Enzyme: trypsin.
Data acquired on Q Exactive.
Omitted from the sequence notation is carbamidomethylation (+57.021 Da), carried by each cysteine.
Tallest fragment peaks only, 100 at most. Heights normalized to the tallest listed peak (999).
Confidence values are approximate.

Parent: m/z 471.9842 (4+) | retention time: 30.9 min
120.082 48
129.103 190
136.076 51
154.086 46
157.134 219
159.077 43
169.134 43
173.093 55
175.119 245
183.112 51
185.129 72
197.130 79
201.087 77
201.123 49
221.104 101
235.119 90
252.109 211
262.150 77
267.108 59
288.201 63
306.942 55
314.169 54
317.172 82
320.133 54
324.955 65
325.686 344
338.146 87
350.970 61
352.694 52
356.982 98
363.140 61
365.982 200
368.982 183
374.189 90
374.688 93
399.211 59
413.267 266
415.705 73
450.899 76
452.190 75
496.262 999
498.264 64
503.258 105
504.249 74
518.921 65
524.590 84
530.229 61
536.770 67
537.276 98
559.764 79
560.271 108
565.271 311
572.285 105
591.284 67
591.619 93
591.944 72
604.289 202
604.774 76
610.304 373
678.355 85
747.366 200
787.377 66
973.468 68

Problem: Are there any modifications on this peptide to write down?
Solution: Yes - oxidation on M10.

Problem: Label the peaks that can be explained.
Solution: 157.134: a2, 173.093: internal AE-28, 175.119: y1, 185.129: b2, 201.087: internal AE, 235.119: internal PH, 252.109: internal HN, 262.150: y2, 267.108: internal EH, 314.169: b3, 320.133: internal AEH-18, 338.146: internal AEH, 374.189: y6(2+), 399.211: y3, 452.190: internal AEHN, 496.262: y4, 504.249: y8(2+), 524.590: y13(3+), 537.276: a5, 559.764: y9-18(2+), 560.271: y9-18(2+) M+1, 565.271: b5, 572.285: y10-64(2+), 591.284: y15(3+), 591.619: y15(3+) M+1, 591.944: y15(3+) M+2, 604.289: y10(2+), 610.304: y5, 678.355: b6, 747.366: y6

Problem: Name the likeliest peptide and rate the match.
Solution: LAEHNLAELM[Oxidation]HNPHSR, 0.99

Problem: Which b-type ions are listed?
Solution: b2, b3, b5 and b6.